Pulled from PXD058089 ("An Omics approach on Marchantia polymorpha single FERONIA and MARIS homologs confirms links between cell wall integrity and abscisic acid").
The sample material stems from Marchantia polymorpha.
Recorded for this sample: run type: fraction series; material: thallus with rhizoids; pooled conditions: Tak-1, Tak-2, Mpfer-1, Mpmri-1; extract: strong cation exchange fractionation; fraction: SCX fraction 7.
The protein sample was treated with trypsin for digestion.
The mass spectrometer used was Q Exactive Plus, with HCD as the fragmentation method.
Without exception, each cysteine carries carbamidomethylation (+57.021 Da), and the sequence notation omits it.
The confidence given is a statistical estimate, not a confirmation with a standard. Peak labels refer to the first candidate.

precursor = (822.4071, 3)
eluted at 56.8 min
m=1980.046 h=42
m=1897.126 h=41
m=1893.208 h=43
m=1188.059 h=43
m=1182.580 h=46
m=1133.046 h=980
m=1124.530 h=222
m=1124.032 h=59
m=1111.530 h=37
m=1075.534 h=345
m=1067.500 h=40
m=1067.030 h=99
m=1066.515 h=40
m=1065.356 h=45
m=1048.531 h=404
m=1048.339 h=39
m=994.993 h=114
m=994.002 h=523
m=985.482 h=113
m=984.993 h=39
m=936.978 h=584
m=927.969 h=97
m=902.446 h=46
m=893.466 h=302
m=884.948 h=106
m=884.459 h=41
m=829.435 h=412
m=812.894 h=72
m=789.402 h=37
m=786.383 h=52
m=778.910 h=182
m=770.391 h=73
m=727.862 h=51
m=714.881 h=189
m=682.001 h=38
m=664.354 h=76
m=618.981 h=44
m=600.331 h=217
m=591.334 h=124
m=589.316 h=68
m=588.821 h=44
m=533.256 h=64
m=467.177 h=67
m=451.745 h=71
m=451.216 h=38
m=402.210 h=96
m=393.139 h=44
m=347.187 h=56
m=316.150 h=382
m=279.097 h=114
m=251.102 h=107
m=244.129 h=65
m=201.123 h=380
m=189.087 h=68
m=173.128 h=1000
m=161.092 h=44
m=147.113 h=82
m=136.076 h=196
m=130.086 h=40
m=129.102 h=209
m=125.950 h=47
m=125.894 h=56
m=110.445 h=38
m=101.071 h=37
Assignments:
591.334	y4
402.210	y6++
451.745	y7++
600.331	y10++
664.354	y11++
714.881	y12++
778.910	y13++
829.435	y14++
893.466	y15++
936.978	y16++
994.002	y17++
1075.534	y18++
1133.046	y19++
1182.580	y20++
201.123	b2
316.150	b3
786.383	y6-NH3
770.391	y13-NH3++
884.948	y15-NH3++
927.969	y16-H2O++
984.993	y17-H2O++
985.482	y17-NH3++
1067.030	y18-NH3++
1124.032	y19-H2O++
1124.530	y19-NH3++
173.128	a2
251.102	int(DY-CO)
279.097	int(DY)
393.139	int(DYN)
101.071	imm Q
136.076	imm Y
Ranking:
1. TVDYNSQTQTQPTVVPDRYPR - 99%
Mods: none; Molecular formula: C106H165N31O37; Monoisotopic mass: 2464.1983 Da; Precursor error: +0.5 ppm; Explained intensity: 77%; Bond coverage: 14 of 20; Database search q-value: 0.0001; Order taken from the database: P12-V14, P16-D17, R18-R21